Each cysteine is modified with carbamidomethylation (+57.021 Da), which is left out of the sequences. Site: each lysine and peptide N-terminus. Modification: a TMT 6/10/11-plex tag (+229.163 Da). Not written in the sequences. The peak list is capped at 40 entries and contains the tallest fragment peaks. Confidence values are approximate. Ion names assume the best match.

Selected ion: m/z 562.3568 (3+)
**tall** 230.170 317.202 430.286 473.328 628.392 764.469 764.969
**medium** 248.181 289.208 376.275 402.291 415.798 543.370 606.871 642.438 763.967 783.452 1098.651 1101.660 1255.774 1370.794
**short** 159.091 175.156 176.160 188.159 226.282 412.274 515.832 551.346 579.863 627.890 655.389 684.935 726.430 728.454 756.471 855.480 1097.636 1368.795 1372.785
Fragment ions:
y1 +K 376.28
y2 +P 473.33
y3²⁺ +K 415.80
y5²⁺ +AE 515.83
y6²⁺ +A 551.35
y7²⁺ +G 579.86
y8 +P 1255.77
y8²⁺ 628.39
y9²⁺ +I 684.94
b1 +S 317.20
b2 +I 430.29
b5 +PGA 655.39
b6 +A 726.43
b7 +E 855.48
b8²⁺ +K 606.87
b2-H2O 412.27
a1 289.21
a2 402.29
internal PGAAEK 783.45
cleaved tag 230.17
Proposed peptide: SIPGAAEKPK
Est. probability: 0.99
Elemental formula: C68[13C]12H136N15[15N]3O20 | Error: -0.4 ppm | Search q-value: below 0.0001 | Protein's organism: Homo sapiens | Residues whose order the peaks leave open: none

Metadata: Organism: Homo sapiens. Conditions of this sample: strain: SaOS-2; material: osteosarcoma cells; tmt mix: MST4 overexpression and empty vector control, three replicates each. The digestion used trypsin. Note that the data were acquired on Orbitrap Fusion with HCD fragmentation.